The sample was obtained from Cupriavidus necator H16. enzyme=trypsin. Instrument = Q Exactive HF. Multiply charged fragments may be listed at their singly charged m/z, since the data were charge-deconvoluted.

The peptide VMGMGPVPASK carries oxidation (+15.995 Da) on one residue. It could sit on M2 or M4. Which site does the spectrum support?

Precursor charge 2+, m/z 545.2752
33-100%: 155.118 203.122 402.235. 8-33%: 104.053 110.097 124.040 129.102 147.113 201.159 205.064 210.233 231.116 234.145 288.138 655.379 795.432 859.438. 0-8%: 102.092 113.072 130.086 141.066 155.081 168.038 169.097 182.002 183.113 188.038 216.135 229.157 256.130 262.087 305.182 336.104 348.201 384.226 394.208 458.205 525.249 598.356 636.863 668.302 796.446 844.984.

The modified site is M4, giving VMGM(ox)GPVPASK. The evidence from b2 at 231.116, b3 at 288.138 and y9 at 859.438 fits M4 and not M2.

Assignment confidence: confident, 99%
Peaks accounted for: y1 = 147.113, y2 = 234.145, y3 = 305.182, y4 = 402.235, y6 = 598.356, y7 = 655.379, y9 = 859.438, b2 = 231.116, b3 = 288.138, y1-H2O = 129.102, y1-NH3 = 130.086, y2-H2O = 216.135, y4-H2O = 384.226, y9-CH4SO = 795.432, b6-CH4SO = 525.249, a2 = 203.122, internal-GP = 155.081, internal-PA = 169.097, internal-GM(ox) = 205.064, internal-PAS = 256.130, internal-GM(ox)G = 262.087, internal-MGM(ox) = 336.104, imm M = 104.053